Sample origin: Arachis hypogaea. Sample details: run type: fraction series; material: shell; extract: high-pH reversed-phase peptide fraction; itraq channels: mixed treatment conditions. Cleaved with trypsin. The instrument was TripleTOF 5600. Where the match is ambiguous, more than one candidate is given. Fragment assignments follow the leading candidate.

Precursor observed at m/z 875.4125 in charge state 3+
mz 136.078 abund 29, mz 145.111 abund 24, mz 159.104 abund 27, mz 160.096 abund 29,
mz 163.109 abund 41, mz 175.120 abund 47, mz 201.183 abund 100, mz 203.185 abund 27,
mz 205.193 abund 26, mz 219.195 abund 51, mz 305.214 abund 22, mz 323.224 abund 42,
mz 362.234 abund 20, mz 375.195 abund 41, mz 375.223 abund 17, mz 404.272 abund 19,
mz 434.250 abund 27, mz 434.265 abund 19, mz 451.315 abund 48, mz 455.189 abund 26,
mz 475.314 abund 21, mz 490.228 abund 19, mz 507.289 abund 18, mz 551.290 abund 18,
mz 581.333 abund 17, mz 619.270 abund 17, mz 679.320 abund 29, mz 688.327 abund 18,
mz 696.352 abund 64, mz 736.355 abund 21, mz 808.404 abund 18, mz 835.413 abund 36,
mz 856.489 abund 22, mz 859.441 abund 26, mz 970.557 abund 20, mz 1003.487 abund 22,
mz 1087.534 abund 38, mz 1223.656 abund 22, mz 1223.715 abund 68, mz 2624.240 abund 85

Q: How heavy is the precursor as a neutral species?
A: 2623.216 Da, from (m/z − 1.00728) × 3.

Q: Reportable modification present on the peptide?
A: Yes. To be listed: an iTRAQ 8-plex tag on the N-terminus and an iTRAQ 8-plex tag on K11.

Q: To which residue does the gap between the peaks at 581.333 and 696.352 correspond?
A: The step is 115.019; aspartate (D) has residue mass 115.027 and matches it.

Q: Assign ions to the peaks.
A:
b3+ 696.352
y1+ 175.120
y3+ 375.195
b6+ 1087.534
imm. Y 136.078
b1+ 434.250
b4+ 859.441
tag ion 305.214
b11++ 1003.487
y4+ 490.228
b2+ 581.333
y5+ 619.270

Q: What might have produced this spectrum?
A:
1) [iTRAQ8plex]-EFDYLDEVEEK[iTRAQ8plex]EDAER 0.99

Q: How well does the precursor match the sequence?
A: The expected m/z is 875.4323, making the error -22.6 ppm.